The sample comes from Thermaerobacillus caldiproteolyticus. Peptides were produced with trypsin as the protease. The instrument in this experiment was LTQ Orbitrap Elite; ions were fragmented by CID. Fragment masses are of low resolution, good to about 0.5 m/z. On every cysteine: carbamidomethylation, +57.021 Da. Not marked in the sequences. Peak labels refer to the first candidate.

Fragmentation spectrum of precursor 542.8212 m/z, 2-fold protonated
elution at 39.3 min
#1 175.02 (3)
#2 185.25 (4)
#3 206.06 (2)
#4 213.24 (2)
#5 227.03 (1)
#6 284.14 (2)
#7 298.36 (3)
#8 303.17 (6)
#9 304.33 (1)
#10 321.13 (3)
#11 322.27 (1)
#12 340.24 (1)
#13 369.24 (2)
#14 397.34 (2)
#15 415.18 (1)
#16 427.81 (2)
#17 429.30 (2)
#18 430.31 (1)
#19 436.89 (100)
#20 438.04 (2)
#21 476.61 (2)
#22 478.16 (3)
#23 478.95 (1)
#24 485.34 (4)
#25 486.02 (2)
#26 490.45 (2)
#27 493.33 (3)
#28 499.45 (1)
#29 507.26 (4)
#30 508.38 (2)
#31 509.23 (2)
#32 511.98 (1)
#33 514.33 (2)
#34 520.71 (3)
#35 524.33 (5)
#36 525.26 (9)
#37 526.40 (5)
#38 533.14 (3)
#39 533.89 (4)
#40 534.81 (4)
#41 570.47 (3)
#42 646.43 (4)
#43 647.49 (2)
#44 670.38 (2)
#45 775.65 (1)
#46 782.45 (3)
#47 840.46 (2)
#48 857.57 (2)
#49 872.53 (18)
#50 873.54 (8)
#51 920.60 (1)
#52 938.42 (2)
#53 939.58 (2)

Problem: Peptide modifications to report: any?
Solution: None to report.

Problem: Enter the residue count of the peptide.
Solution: 9 amino acid residues.

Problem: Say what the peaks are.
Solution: y1+ 175.02, a2+ 185.25, b2+ 213.24, y2+ 303.17, y7++ 436.89, y8++ 493.33, p-H2O++ 533.89, y5+ 646.43, y5+ 13C 647.49, b7+ 782.45, y7+ 872.53, y7+ 13C 873.54

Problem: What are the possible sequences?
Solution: VLPETLEKR
Probability: 98%